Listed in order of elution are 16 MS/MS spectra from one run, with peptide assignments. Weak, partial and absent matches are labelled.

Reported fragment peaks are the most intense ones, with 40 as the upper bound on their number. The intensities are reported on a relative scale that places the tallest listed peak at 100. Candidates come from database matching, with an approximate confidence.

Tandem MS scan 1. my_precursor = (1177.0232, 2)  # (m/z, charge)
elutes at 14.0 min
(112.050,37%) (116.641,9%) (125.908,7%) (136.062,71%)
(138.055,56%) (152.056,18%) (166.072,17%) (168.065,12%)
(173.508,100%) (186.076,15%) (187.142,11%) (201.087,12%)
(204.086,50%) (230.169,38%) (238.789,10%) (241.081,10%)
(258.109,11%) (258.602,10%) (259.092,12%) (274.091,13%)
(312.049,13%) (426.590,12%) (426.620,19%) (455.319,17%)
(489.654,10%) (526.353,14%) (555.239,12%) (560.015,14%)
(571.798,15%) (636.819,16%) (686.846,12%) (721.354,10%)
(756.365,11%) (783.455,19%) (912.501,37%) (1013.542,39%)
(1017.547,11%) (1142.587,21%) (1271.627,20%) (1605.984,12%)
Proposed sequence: [TMT6plex]-KPAQEETEETSSQESAEED
Match probability: 45%
Alternatives: K[TMT6plex]PAQEETEETSSQESAEED (40%)
Same sequence; the site is what is uncertain.
Peak labels, assuming the first: 230.169 whole tag; 455.319 b2; 526.353 b3; 555.239 int PAQEE; 686.846 b10 2+; 721.354 b11-H2O 2+; 783.455 b5; 912.501 b6; 1013.542 b7; 1142.587 b8; 1271.627 b9

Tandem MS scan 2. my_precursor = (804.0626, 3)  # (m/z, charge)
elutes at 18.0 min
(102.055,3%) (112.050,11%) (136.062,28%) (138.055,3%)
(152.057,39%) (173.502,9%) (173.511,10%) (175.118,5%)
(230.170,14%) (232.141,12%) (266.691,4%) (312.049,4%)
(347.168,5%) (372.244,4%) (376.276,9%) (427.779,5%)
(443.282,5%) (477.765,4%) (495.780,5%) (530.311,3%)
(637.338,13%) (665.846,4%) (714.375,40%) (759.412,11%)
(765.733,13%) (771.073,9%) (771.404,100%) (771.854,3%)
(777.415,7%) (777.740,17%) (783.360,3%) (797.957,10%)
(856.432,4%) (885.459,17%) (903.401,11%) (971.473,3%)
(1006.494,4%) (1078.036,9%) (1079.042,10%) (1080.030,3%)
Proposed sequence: [TMT6plex]-AAASAASGS[Phospho]PGPGEGSAGGEK[TMT6plex]R
Match probability: 95%
Bond coverage: 10 of 21
Peak labels: 102.055 immonium E; 175.118 y1; 230.170 whole tag; 266.691 y2 2+; 372.244 b2; 443.282 b3; 495.780 y8 2+; 530.311 b4; 637.338 y11 2+; 665.846 y12 2+; 714.375 y13 2+; 759.412 b7; 771.404 p-H3PO4 3+; 856.432 y17-H3PO4 2+; 885.459 b9-H3PO4; 1006.494 y21-H3PO4 2+

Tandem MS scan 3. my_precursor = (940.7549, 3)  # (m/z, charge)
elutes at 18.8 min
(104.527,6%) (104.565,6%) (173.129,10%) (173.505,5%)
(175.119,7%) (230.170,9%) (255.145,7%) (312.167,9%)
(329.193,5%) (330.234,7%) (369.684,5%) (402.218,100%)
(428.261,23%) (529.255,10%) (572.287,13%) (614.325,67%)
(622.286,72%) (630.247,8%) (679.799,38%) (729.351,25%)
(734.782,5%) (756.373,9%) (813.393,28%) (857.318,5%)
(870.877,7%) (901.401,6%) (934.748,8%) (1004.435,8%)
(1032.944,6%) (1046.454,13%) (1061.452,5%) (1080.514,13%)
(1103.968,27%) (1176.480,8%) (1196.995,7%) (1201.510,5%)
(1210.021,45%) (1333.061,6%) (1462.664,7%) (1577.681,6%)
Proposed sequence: [TMT6plex]-GDP[Oxidation]GPSGPP[Oxidation]GPP[Oxidation]GDDGERGDDGEVGPR
Match probability: 65%
Peak labels: 175.119 y1; 230.170 whole tag; 255.145 y2-NH3; 312.167 y3-NH3; 329.193 y3; 402.218 b2; 428.261 y4; 529.255 y10 2+; 572.287 b4; 614.325 y6; 622.286 y12 2+; 679.799 y13 2+; 729.351 y7; 756.373 b6; 813.393 b7; 870.877 y17 2+; 901.401 y9; 934.748 p-H2O 3+; 1004.435 y20 2+; 1032.944 y21 2+; 1046.454 b20 2+; 1080.514 b10; 1103.968 b21 2+; 1196.995 b23 2+; 1201.510 y25-NH3 2+; 1210.021 y25 2+; 1462.664 b14; 1577.681 b15

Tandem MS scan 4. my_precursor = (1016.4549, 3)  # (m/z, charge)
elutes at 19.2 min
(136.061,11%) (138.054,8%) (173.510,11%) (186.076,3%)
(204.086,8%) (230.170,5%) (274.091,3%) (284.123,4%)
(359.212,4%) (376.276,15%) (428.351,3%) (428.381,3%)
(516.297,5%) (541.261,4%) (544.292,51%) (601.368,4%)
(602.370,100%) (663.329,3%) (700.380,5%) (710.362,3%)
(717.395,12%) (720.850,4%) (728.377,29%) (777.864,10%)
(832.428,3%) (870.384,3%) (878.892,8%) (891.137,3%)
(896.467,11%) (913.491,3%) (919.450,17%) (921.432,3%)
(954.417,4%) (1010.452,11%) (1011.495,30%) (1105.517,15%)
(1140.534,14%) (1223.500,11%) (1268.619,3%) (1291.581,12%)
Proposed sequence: EGQPSPADEK[TMT6plex]GNDSDGEGESDDPEK[TMT6plex]
Match probability: 90%
Bond coverage: 10 of 24
Peak labels: 230.170 whole tag; 284.123 int PAD; 376.276 y1; 602.370 y3; 663.329 b11 2+; 717.395 y4; 777.864 b13 2+; 832.428 y5; 870.384 b15-NH3 2+; 878.892 b15 2+; 919.450 y6; 1010.452 p-H2O 3+; 1105.517 y8; 1223.500 b22 2+; 1268.619 b10; 1291.581 y10

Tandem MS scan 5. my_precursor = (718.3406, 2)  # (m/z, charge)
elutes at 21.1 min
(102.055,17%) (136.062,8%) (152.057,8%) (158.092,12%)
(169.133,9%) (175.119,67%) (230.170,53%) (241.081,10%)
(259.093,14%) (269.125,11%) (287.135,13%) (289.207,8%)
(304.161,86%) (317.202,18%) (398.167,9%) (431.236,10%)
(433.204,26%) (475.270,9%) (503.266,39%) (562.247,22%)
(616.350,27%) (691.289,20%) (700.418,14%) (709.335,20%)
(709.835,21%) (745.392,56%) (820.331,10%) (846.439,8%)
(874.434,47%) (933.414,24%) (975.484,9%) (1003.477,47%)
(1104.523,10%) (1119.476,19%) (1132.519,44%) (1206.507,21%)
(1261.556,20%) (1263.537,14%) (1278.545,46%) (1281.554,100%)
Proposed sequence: [TMT6plex]-SGELEQ[Deamidated]EEER
Match probability: 99%
Bond coverage: 8 of 9
Peak labels: 102.055 immonium E; 158.092 y1-NH3; 175.119 y1; 230.170 whole tag; 241.081 int EQ[Deamidated]-H2O; 259.093 int EQ[Deamidated]; 287.135 y2-NH3; 289.207 a1; 304.161 y2; 317.202 b1; 433.204 y3; 475.270 a3; 503.266 b3; 562.247 y4; 616.350 b4; 691.289 y5; 709.335 p-H2O 2+; 709.835 p-H2O 2+ iso1; 745.392 b5; 820.331 y6; 846.439 a6; 874.434 b6; 933.414 y7; 975.484 a7; 1003.477 b7; 1104.523 a8; 1119.476 y9; 1132.519 b8; 1261.556 b9

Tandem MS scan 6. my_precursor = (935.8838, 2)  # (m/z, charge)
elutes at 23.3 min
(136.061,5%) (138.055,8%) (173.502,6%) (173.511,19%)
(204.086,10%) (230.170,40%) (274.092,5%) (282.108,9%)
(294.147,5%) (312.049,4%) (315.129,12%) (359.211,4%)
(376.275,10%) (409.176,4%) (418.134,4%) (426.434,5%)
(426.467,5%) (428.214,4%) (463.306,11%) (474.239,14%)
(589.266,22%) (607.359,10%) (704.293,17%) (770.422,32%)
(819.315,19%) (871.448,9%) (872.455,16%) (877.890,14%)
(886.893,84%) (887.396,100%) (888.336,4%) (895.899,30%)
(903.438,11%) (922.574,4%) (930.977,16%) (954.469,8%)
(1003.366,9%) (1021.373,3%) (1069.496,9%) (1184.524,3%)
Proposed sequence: [TMT6plex]-EDDDDS[Phospho]DYGSSK[TMT6plex]
Match probability: 99%
Bond coverage: 9 of 11
Peak labels: 230.170 whole tag; 359.211 b1; 376.275 y1; 463.306 y2; 474.239 b2; 589.266 b3; 607.359 y4; 704.293 b4; 770.422 y5; 819.315 b5; 886.893 p-H3PO4 2+; 887.396 p-H3PO4 2+ iso1; 888.336 b6-H3PO4; 954.469 y7-H3PO4; 1003.366 b7-H3PO4; 1069.496 y8-H3PO4; 1184.524 y9-H3PO4

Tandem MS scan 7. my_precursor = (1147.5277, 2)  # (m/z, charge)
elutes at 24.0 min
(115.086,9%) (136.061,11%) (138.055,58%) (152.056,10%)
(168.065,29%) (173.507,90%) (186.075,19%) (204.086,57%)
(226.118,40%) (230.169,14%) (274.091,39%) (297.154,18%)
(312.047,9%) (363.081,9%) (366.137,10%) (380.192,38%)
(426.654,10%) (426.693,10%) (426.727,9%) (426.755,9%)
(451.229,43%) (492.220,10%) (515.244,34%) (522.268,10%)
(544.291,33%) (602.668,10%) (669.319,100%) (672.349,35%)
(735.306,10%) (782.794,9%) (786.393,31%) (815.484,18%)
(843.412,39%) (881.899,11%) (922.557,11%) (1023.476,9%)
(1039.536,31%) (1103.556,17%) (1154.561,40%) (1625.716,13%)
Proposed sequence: [TMT6plex]-NAEQNGPVDGQGDNPGPQAAE
Match probability: 90%
Bond coverage: 8 of 20
Peak labels: 230.169 whole tag; 297.154 int PQA; 380.192 int PGPQ; 451.229 int PGPQA; 515.244 y5; 522.268 int PGPQAA; 544.291 b3; 669.319 y7; 672.349 b4; 786.393 b5; 843.412 b6; 1039.536 b8; 1154.561 b9; 1625.716 b14

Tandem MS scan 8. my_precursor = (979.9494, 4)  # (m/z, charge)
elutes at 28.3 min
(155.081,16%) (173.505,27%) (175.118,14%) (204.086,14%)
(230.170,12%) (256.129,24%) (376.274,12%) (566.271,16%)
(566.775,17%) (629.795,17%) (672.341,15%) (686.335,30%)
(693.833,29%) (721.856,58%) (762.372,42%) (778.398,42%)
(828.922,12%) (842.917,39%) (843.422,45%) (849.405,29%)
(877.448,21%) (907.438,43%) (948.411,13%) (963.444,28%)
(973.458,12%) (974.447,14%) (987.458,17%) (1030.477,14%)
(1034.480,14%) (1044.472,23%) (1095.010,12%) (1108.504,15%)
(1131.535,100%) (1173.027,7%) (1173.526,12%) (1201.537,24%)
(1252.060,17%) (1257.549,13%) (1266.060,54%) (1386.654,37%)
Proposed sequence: [TMT6plex]-GSETDGRDQT[Dehydrated]IALEEC[Carbamidomethyl]NQEGEPGTPANSPSSTSQR
Match probability: 30%
Alternatives: [TMT6plex]-GSET[Dehydrated]DGRDQTIALEEC[Carbamidomethyl]NQEGEPGTPANSPSSTSQR (25%); [TMT6plex]-GSETD[Dehydrated]GRDQTIALEEC[Carbamidomethyl]NQEGEPGTPANSPSSTSQR (10%); [TMT6plex]-GSETDGRD[Dehydrated]QTIALEEC[Carbamidomethyl]NQEGEPGTPANSPSSTSQR (10%)
Same sequence; the site is what is uncertain.
Peak labels, assuming the first: 155.081 int PG; 175.118 y1; 230.170 whole tag; 256.129 int PGT; 566.271 y11 2+; 566.775 y11 2+ iso1; 629.795 b10 2+; 686.335 b11 2+; 693.833 y14 2+; 721.856 b12 2+; 762.372 y7; 778.398 b13 2+; 842.917 b14 2+; 843.422 b14 2+ iso1; 849.405 y8; 907.438 b15 2+; 963.444 y9; 987.458 b16 2+; 1034.480 y10; 1044.472 b17 2+; 1108.504 b18 2+; 1131.535 y11; 1173.027 b19 2+; 1173.526 b19 2+ iso1; 1201.537 b20 2+; 1257.549 b21-NH3 2+; 1266.060 b21 2+; 1386.654 y14

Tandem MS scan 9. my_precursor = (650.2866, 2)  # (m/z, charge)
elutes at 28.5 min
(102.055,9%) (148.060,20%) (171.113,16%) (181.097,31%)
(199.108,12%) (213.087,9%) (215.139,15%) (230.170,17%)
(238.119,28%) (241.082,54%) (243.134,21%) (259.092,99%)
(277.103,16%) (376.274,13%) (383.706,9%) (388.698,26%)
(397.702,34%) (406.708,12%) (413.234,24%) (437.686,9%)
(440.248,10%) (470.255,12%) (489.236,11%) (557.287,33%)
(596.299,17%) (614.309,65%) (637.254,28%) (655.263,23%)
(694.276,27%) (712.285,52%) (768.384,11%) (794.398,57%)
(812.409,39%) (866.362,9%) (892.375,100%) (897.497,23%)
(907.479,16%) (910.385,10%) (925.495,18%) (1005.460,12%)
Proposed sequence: [TMT6plex]-GGS[Phospho]GSGPTIEE
Match probability: 99%
Bond coverage: 5 of 10
Peak labels: 102.055 immonium E; 148.060 y1; 171.113 int PT-CO; 181.097 int PT-H2O; 199.108 int PT; 215.139 int TI; 230.170 whole tag; 243.134 int IE; 259.092 y2-H2O; 277.103 y2; 413.234 b3-H3PO4; 470.255 b4-H3PO4; 557.287 b5-H3PO4; 614.309 b6-H3PO4; 637.254 b5-H2O; 655.263 b5; 694.276 b6-H2O; 712.285 b6; 812.409 b8-H3PO4; 892.375 b8-H2O; 910.385 b8; 925.495 b9-H3PO4; 1005.460 b9-H2O

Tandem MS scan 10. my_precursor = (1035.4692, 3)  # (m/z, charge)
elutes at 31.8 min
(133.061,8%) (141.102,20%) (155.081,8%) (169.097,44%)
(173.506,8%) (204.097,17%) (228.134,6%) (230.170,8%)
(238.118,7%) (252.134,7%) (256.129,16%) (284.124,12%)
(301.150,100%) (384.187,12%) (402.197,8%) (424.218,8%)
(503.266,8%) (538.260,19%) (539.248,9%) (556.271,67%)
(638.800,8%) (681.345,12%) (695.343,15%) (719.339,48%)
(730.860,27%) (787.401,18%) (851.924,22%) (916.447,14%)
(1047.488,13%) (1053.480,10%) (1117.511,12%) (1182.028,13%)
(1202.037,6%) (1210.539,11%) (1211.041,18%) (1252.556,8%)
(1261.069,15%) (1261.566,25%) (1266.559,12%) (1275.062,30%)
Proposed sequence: [TMT6plex]-GSETDGRDQTIALEEC[Carbamidomethyl]NQEGEPGTPAN
Match probability: 99%
Bond coverage: 18 of 26
Peak labels: 133.061 y1; 141.102 int PA-CO; 155.081 int PG; 169.097 int PA; 204.097 y2; 230.170 whole tag; 238.118 int PGT-H2O; 256.129 int PGT; 284.124 y3-NH3; 301.150 y3; 384.187 y4-H2O; 402.197 y4; 424.218 int PGTPA; 503.266 b3; 538.260 y6-H2O; 539.248 y6-NH3; 556.271 y6; 638.800 b10 2+; 695.343 b11 2+; 719.339 b5; 730.860 b12 2+; 787.401 b13 2+; 851.924 b14 2+; 916.447 b15 2+; 1047.488 b8; 1053.480 b17 2+; 1117.511 b18 2+; 1182.028 b19 2+; 1202.037 b20-NH3 2+; 1210.539 b20 2+; 1211.041 b20 2+ iso1; 1266.559 b21-NH3 2+; 1275.062 b21 2+

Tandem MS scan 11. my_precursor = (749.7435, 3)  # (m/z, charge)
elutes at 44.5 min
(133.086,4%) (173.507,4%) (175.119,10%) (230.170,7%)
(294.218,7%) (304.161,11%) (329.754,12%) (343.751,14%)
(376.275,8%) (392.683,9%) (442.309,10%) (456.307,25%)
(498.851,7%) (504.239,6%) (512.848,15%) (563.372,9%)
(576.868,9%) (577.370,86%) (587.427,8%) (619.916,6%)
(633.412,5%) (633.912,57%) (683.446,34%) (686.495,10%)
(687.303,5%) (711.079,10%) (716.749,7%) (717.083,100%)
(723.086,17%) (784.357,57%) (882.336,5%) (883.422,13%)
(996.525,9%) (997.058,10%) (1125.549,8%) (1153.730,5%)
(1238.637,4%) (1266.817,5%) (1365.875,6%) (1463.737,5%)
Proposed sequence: no confident match

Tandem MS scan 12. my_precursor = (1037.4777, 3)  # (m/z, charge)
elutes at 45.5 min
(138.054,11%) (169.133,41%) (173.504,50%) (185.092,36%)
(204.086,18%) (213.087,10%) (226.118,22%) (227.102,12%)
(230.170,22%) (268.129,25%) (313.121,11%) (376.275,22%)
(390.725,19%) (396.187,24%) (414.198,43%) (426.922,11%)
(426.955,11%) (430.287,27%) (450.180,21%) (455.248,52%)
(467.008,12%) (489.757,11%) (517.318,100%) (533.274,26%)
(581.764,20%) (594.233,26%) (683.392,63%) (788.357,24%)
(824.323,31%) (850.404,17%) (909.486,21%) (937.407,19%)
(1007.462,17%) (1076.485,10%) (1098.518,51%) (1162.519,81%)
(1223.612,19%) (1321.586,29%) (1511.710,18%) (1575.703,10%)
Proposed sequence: [TMT6plex]-SLSPS[Phospho]PESSASPVPSTQPQLTEGSHFM[Oxidation]
Match probability: 90%
Bond coverage: 10 of 26
Peak labels: 185.092 int SP; 226.118 int QP; 227.102 int PE; 230.170 whole tag; 313.121 y2; 414.198 int PSTQ; 430.287 b2; 450.180 y3; 517.318 b3; 581.764 y10 2+; 594.233 y5; 683.392 b5-H3PO4; 788.357 y14 2+; 824.323 y7; 909.486 b7-H3PO4; 937.407 y8; 1007.462 b7; 1076.485 b8-H2O; 1098.518 y10-CH4SO; 1162.519 y10; 1321.586 b11-H2O; 1511.710 y14-CH4SO; 1575.703 y14

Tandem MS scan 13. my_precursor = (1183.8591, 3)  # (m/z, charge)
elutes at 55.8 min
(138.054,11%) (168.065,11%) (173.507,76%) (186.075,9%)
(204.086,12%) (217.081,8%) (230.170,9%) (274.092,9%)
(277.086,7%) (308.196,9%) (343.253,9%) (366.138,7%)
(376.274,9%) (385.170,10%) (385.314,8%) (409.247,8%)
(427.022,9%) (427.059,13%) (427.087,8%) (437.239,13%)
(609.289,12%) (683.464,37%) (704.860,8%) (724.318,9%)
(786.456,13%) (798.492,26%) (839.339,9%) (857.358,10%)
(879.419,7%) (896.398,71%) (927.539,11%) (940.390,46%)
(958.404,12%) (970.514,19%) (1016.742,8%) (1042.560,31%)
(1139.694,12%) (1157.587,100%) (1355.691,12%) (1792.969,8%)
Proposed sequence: [TMT6plex]-LGLGIDEDDPTADDTSAAVTEEM[Oxidation]PPLEGDDDT
Match probability: 90%
Bond coverage: 8 of 31
Peak labels: 217.081 y2-H2O; 230.170 whole tag; 277.086 int EM[Oxidation]; 308.196 int PPL; 343.253 b1; 385.170 int DPTA; 437.239 int PPLE; 609.289 int PPLEGD; 683.464 b5; 798.492 b6; 927.539 b7; 940.390 y9-H2O; 958.404 y9; 1042.560 b8; 1157.587 b9; 1355.691 b11

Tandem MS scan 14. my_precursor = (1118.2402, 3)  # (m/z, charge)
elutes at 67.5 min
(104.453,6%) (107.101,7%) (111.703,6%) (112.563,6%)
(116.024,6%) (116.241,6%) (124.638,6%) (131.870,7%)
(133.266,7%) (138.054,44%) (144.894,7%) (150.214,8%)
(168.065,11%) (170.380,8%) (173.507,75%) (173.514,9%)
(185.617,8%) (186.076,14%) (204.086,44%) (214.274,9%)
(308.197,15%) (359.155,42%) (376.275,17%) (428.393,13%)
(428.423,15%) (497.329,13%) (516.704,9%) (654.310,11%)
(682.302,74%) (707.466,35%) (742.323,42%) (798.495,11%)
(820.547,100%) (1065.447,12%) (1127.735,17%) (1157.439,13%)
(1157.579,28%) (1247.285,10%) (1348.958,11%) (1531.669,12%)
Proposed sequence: [TMT6plex]-APVPLLPPLPPPPPEPESSEDPTSPPEPQD
Match probability: 60%
Peak labels: 308.197 int LPP; 359.155 y3; 497.329 b3; 682.302 y6; 707.466 b5; 820.547 b6; 1127.735 b9

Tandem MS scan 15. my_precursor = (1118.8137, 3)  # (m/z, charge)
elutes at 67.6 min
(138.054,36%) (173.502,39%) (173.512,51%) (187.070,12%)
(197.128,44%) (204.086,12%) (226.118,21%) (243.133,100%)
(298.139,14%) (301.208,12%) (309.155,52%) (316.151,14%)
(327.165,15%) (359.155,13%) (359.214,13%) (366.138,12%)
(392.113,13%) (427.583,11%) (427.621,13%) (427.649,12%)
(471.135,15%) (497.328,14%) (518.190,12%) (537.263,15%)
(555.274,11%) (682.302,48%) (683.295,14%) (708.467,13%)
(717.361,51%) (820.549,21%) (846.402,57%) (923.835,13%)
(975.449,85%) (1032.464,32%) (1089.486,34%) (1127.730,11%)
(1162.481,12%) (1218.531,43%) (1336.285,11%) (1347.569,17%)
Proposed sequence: [TMT6plex]-EAEGTEEGGEEEDDEEM[Oxidation]DPQTIDSLIEL
Match probability: 75%
Alternatives: [TMT6plex]-EAEGTEEGGEEEDDEEMDP[Oxidation]QTIDSLIEL (15%)
Same sequence; the site is what is uncertain.
Peak labels, assuming the first: 187.070 int EG; 226.118 int PQ; 243.133 y2-H2O; 298.139 int IDS-H2O; 309.155 int PQT-H2O; 316.151 int IDS; 327.165 int PQT; 359.155 int AEGT; 359.214 b1; 392.113 int EM[Oxidation]D; 555.274 int PQTID; 717.361 b5; 846.402 b6; 975.449 b7; 1032.464 b8; 1089.486 b9; 1218.531 b10; 1347.569 b11

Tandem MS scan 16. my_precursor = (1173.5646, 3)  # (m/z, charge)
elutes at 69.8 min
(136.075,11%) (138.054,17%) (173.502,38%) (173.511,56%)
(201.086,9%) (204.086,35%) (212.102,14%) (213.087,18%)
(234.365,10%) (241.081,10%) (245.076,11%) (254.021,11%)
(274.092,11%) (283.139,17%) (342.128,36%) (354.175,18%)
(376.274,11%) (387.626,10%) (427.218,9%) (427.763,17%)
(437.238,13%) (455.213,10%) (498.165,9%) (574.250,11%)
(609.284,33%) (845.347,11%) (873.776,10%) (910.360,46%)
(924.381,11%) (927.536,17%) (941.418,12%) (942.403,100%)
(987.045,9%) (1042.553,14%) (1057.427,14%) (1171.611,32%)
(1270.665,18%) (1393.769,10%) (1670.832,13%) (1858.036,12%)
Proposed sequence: [TMT6plex]-LGLGIDEDEVAAEEPNAAVPDEIPPLEGDEDA
Match probability: 60%
Peak labels: 283.139 int PNA; 342.128 int PDE; 354.175 int PNAA; 437.238 int EIPP; 455.213 int PDEI; 609.284 int PPLEGD; 845.347 y8; 924.381 y9-H2O; 927.536 b7; 942.403 y9; 1042.553 b8; 1171.611 b9; 1270.665 b10; 1670.832 b14

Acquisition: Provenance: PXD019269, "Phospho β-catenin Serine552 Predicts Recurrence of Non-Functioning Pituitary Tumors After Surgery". Sampled organism(s): Homo sapiens. Experimental condition: material: pituitary tumour tissue; clinical group: non-functioning pituitary tumour; extract: TiO2 phosphopeptide enrichment; tmt channels: non-invasive/non-recurrent (126), invasive (127, 129), recurrent (130); fraction: bRPLC fraction 10. Digestion was done with trypsin. The instrument in this experiment was LTQ Orbitrap; ions were fragmented by HCD.